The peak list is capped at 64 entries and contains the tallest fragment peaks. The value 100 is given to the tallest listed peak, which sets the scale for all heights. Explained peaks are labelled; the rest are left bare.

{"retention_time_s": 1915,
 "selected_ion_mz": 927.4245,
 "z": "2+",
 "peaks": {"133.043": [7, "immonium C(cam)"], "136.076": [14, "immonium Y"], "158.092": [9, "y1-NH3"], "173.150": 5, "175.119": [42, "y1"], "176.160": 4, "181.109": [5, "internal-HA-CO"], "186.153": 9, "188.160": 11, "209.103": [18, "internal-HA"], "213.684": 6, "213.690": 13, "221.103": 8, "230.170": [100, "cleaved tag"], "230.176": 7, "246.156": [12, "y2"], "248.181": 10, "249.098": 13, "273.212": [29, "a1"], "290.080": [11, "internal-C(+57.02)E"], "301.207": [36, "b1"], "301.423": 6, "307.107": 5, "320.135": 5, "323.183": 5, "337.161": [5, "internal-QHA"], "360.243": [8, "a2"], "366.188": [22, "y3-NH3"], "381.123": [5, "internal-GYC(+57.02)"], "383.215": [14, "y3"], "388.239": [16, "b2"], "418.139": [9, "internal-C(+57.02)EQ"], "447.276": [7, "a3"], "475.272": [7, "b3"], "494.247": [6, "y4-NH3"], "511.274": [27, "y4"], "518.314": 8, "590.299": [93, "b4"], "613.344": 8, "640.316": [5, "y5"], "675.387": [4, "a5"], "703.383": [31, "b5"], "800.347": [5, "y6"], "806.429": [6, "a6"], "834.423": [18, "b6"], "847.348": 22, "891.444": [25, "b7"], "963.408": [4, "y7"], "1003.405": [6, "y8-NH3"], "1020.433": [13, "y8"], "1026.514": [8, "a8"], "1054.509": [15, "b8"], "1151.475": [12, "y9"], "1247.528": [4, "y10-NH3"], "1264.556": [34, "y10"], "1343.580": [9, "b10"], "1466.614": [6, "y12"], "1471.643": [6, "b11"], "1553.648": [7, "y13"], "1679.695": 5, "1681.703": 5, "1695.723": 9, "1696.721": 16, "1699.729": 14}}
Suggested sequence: (+229.16)-ASSDLMGYC(+57.02)EQHAR 0.99
PTMs: a TMT 6/10/11-plex tag on the N-terminus and carbamidomethylation on C9
Theoretical neutral mass: 1852.8399 Da
Bonds covered: 13 of 13
Protein match: Guanine nucleotide-binding protein G(I)/G(S)/G(O) subunit gamma-7 (Gng7, Q61016)
Position in protein: 31-44
Organism: Mus musculus
Neutral mass: 1852.834 Da
Order taken from the database: none

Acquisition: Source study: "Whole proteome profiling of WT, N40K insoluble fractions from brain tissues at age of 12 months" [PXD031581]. The biological source of the sample is Mus musculus. Insoluble proteome of hippocampus from 12-month-old wild-type and N40K transgenic mice (splicing-related Alzheimer's disease model) was profiled to find protein changes in insoluble fractions. Samples were TMT-multiplexed and fractionated by basic pH reverse-phase chromatography before LC-MS/MS. Protein cleavage by trypsin. The instrument in this experiment was Q Exactive HF; ions were fragmented by HCD.